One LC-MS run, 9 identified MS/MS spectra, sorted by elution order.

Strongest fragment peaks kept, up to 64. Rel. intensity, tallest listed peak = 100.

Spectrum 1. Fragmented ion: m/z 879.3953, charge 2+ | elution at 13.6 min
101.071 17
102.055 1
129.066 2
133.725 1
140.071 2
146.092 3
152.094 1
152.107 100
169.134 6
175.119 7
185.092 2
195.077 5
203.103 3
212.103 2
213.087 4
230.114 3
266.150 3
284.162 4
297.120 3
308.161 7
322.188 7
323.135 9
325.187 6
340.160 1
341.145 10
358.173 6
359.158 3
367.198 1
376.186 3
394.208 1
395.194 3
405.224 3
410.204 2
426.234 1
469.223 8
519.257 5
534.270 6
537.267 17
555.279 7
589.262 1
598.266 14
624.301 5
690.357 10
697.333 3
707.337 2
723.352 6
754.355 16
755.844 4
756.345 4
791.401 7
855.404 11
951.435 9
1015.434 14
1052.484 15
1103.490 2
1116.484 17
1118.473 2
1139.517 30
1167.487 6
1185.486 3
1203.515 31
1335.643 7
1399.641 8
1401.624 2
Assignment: ETQK[+68.0262]STC[+57.0215]TGVEM[+15.9949]FR (very strong, 99%)
Species: Escherichia coli
Peak labels: immonium Q at 101.071; a1 at 102.055; y1 at 175.119; a2 at 203.103; b2-H2O at 213.087; y2 at 322.188; b3-H2O at 341.145; b3 at 359.158; y3-CH4SO at 405.224; int. TQK[+68.0262] at 426.234; y3 at 469.223; y4-CH4SO at 534.270; b4-H2O at 537.267; b4 at 555.279; y4 at 598.266; b5-H2O at 624.301; y6-CH4SO at 690.357; y5 at 697.333; y6 at 754.355; y12-NH3 2+ at 755.844; y12-NH3 2+ isotope at 756.345; y7-CH4SO at 791.401; y7 at 855.404; y8-CH4SO at 951.435; y8 at 1015.434; y9-CH4SO at 1052.484; y9 at 1116.484; y10-CH4SO at 1139.517; y10 at 1203.515; y11-CH4SO at 1335.643; y11 at 1399.641

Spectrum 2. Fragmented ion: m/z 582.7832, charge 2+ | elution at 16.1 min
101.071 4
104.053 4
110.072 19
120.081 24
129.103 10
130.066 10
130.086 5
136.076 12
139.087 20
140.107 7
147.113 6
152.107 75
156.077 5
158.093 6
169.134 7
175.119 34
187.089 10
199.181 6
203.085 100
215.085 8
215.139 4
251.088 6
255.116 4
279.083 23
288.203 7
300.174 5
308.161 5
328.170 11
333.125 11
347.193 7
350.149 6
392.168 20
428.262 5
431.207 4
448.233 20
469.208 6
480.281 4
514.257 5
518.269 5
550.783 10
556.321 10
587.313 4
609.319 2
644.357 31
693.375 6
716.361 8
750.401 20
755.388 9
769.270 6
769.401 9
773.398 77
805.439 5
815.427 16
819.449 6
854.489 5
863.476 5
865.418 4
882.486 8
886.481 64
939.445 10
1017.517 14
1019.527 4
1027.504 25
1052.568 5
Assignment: M[+15.9949]MIEK[+68.0262]C[+57.0215]IR (strong, 95%); MM[+15.9949]IEK[+68.0262]C[+57.0215]IR (very weak, 5%)
Species: Escherichia coli
Peak labels for the first candidate: immonium M at 104.053; y1-NH3 at 158.093; y1 at 175.119; b2-CH4SO at 215.085; a2 at 251.088; b2 at 279.083; y2 at 288.203; b3-CH4SO at 328.170; b3 at 392.168; y3-NH3 at 431.207; y3 at 448.233; precursor-CH4SO 2+ at 550.783; y4 at 644.357; y5-H2O at 755.388; y5 at 773.398; y6 at 886.481; y7 at 1017.517

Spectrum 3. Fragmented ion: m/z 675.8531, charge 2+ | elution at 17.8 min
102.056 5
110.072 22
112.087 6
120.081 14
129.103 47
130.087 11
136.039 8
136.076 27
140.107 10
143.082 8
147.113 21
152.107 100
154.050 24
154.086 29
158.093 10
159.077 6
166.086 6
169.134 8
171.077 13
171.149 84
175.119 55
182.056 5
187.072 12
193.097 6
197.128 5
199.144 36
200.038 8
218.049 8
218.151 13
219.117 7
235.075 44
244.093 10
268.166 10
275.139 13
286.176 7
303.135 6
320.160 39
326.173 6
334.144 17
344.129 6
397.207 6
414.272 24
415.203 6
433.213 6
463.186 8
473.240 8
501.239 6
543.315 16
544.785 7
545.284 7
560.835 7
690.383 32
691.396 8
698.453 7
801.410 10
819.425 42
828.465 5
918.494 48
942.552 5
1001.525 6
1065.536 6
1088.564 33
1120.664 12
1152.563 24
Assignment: VVSM[+15.9949]VEFEK[+68.0262]AK (very strong, 99%)
Species: Escherichia coli
Peak labels: immonium E at 102.056; immonium F at 120.081; y1-H2O at 129.103; y1-NH3 at 130.087; y1 at 147.113; a2 at 171.149; b2 at 199.144; y2 at 218.151; b3-H2O at 268.166; b3 at 286.176; int. VSM[+15.9949] at 334.144; int. EK[+68.0262]A at 397.207; y3 at 414.272; b4-H2O at 415.203; b4 at 433.213; int. SM[+15.9949]VE at 463.186; int. FEK[+68.0262] at 473.240; y4 at 543.315; y5 at 690.383; y6-H2O at 801.410; y6 at 819.425; y7 at 918.494; y8 at 1065.536; y9-CH4SO at 1088.564; y9 at 1152.563

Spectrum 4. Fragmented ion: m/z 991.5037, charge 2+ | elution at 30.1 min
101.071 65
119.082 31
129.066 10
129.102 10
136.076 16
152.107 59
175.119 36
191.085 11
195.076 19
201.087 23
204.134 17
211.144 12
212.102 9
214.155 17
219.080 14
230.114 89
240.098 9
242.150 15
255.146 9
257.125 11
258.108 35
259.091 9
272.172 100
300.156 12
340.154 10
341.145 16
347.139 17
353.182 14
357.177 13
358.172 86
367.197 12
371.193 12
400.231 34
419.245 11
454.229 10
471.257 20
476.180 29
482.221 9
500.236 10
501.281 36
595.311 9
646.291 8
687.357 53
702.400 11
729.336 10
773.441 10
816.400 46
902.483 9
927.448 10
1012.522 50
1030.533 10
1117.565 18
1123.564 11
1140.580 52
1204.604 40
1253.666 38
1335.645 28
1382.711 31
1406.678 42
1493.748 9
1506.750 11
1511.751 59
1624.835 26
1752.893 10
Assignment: TQQIEELQK[+68.0262]EWTQPR (very strong, 99%)
Species: Escherichia coli
Peak labels: immonium Q at 101.071; y1 at 175.119; b2-H2O at 212.102; int. QI-CO at 214.155; b2 at 230.114; int. QI at 242.150; y2-NH3 at 255.146; int. QQ at 257.125; int. EE at 259.091; y2 at 272.172; b3-NH3 at 341.145; int. QIE-H2O at 353.182; b3 at 358.172; int. QIE at 371.193; y3 at 400.231; b4-NH3 at 454.229; b4 at 471.257; int. QIEE at 500.236; y4 at 501.281; y5 at 687.357; b6 at 729.336; y6 at 816.400; y7 at 1012.522; y8-NH3 at 1123.564; y8 at 1140.580; y9 at 1253.666; y10 at 1382.711; y11-H2O at 1493.748; y11 at 1511.751; y12 at 1624.835; y13 at 1752.893

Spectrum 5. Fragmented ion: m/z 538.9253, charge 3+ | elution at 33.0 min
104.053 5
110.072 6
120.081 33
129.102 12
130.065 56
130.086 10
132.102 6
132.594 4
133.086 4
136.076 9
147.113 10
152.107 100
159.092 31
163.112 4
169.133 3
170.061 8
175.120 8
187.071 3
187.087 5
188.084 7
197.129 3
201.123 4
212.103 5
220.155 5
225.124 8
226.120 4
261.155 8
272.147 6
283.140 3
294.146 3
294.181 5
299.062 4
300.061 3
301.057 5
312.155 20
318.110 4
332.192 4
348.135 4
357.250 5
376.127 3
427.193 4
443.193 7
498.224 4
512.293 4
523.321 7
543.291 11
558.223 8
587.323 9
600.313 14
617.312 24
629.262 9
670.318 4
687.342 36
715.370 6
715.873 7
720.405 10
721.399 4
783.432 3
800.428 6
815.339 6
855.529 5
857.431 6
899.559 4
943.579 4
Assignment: DK[+68.0262]MDAWLSGPNANK (very strong, 99%)
Species: Escherichia coli
Peak labels: immonium M at 104.053; y1-H2O at 129.102; y1-NH3 at 130.086; y1 at 147.113; immonium W at 159.092; y2 at 261.155; y5 2+ at 272.147; int. PNA at 283.140; b2-H2O at 294.146; b2 at 312.155; int. MDA at 318.110; y3 at 332.192; b3 at 443.193; y5 at 543.291; b4 at 558.223; y6 at 600.313; b5 at 629.262; y7-NH3 at 670.318; y7 at 687.342; y8 at 800.428; b6 at 815.339

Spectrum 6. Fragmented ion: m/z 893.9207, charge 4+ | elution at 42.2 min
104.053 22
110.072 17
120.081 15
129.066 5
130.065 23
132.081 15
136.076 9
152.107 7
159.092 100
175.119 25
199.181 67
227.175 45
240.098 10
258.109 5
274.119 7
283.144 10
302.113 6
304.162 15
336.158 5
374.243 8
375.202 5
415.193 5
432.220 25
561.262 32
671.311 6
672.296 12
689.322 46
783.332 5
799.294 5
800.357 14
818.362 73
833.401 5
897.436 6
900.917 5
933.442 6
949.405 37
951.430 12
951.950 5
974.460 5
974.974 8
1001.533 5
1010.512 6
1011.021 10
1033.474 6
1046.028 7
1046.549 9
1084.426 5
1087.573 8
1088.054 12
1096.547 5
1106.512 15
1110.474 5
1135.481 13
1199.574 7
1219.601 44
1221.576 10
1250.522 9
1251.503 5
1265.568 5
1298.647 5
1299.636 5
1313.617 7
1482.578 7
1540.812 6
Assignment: ILFYTGVNHK[+68.0262]IGEVHDGAATMDWMEQEQER (very strong, 99%)
Species: Escherichia coli
Peak labels: immonium M at 104.053; immonium H at 110.072; immonium F at 120.081; int. GA at 129.066; immonium Y at 136.076; immonium W at 159.092; y1 at 175.119; a2 at 199.181; b2 at 227.175; int. EQ-H2O at 240.098; int. EQ at 258.109; int. DW-CO at 274.119; int. DW at 302.113; y2 at 304.162; y5-H2O 2+ at 336.158; b3 at 374.243; y3-NH3 at 415.193; y3 at 432.220; y4 at 561.262; y5-H2O at 671.311; y5-NH3 at 672.296; y5 at 689.322; y6-H2O at 800.357; y6 at 818.362; y7 at 949.405; b18 2+ at 1010.512; b18 2+ isotope at 1011.021; b19 2+ at 1046.028; b20-NH3 2+ at 1088.054; b20 2+ at 1096.547; y8 at 1135.481; b22 2+ at 1219.601; y9 at 1250.522; b13 at 1540.812

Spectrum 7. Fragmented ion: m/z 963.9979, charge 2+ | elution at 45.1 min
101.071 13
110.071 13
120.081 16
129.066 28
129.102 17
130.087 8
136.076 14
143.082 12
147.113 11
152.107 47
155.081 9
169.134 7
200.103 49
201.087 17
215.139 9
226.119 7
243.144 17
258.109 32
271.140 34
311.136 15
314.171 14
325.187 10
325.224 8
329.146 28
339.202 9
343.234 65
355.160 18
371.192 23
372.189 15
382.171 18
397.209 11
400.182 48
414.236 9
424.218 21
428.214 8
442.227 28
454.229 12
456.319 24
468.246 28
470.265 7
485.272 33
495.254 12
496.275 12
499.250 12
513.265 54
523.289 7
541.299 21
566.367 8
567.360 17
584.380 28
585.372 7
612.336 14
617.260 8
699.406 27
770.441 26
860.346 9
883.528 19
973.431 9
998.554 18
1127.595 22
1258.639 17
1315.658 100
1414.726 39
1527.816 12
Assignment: AAGAELVGMEDLADQIK[+68.0262]K (very strong, 99%)
Species: Escherichia coli
Peak labels: immonium Q at 101.071; int. AG at 129.066; y1-H2O at 129.102; y1-NH3 at 130.087; b2 at 143.082; y1 at 147.113; b3 at 200.103; int. AE at 201.087; a4 at 243.144; int. GAE at 258.109; b4 at 271.140; int. AEL at 314.171; y2-H2O at 325.224; int. AGAE at 329.146; y2 at 343.234; int. GAEL at 371.192; a5 at 372.189; b5-H2O at 382.171; b5 at 400.182; int. LADQ at 428.214; y3 at 456.319; a6 at 485.272; b6-H2O at 495.254; b6 at 513.265; y4-H2O at 566.367; y4 at 584.380; b7 at 612.336; y5 at 699.406; y6 at 770.441; y7 at 883.528; y8 at 998.554; y9 at 1127.595; y10 at 1258.639; y11 at 1315.658; y12 at 1414.726; y13 at 1527.816

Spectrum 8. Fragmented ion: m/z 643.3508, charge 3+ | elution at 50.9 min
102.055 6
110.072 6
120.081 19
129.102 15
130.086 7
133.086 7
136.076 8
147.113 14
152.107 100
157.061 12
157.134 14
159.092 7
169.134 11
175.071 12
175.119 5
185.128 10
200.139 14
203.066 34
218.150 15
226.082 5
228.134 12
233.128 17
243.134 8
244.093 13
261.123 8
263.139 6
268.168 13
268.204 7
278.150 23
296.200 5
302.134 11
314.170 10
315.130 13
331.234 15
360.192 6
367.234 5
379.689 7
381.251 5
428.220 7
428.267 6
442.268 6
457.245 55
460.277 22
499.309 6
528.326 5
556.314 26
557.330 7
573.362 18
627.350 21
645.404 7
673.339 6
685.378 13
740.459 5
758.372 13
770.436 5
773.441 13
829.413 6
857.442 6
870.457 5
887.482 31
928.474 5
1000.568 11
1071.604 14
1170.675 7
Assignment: SDVPYK[+68.0262]VAINEAIELAK (very strong, 99%)
Species: Escherichia coli
Peak labels: immonium E at 102.055; y1-H2O at 129.102; y1-NH3 at 130.086; immonium Y at 136.076; y1 at 147.113; a2 at 175.071; y2-H2O at 200.139; b2 at 203.066; y2 at 218.150; b3 at 302.134; int. EAI at 314.170; int. NEA at 315.130; y3 at 331.234; int. VPY at 360.192; int. K[+68.0262]VA at 367.234; b6 2+ at 379.689; y4-H2O at 442.268; int. PYK[+68.0262] at 457.245; y4 at 460.277; int. VPYK[+68.0262] at 556.314; y5 at 573.362; int. PYK[+68.0262]VA at 627.350; b6 at 758.372; y7 at 773.441; b7 at 857.442; y8-NH3 at 870.457; y8 at 887.482; b8 at 928.474; y9 at 1000.568; y10 at 1071.604; y11 at 1170.675

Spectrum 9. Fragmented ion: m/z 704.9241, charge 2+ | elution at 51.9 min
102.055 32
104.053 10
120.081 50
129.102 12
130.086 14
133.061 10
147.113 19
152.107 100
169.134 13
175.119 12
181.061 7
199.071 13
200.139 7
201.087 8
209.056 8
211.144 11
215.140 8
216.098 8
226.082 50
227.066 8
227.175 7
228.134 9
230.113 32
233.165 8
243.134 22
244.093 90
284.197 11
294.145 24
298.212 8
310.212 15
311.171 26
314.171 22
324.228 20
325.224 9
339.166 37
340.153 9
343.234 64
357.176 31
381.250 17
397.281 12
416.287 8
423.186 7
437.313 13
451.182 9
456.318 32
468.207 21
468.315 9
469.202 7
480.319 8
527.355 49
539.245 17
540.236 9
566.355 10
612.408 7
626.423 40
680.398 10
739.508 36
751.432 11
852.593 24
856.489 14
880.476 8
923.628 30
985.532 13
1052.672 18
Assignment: ENLEALLVALK[+68.0262]K (very strong, 99%)
Species: Escherichia coli
Peak labels: a1 at 102.055; y1-H2O at 129.102; y1-NH3 at 130.086; y1 at 147.113; int. NL-CO at 200.139; int. EA at 201.087; int. LE-CO at 215.140; a2 at 216.098; b2-H2O at 226.082; b2-NH3 at 227.066; int. LL at 227.175; int. NL at 228.134; int. LE at 243.134; b2 at 244.093; int. LVA at 284.197; int. ALL at 298.212; int. LK[+68.0262] at 310.212; int. LEA at 314.171; y2-H2O at 325.224; b3-H2O at 339.166; b3-NH3 at 340.153; y2 at 343.234; b3 at 357.176; int. ALK[+68.0262] at 381.250; int. ALLV at 397.281; y3 at 456.318; b4-H2O at 468.207; int. VALK[+68.0262] at 480.319; y4 at 527.355; b5-H2O at 539.245; y5 at 626.423; y6 at 739.508; y7 at 852.593; y8 at 923.628; y9 at 1052.672

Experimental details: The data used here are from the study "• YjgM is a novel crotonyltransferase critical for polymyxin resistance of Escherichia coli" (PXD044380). Source species: Escherichia coli. Whole-cell protein digested with trypsin; crotonyl-lysine peptides enriched with anti-crotonyl resin; nanoLC on a 15 cm C18 column with a 40 min gradient; NSI Q Exactive Plus MS/MS. The sample: material: whole-cell protein; genotype: wild type; extract: crotonyl-lysine peptide enrichment. Protein cleavage by trypsin. These are HCD spectra.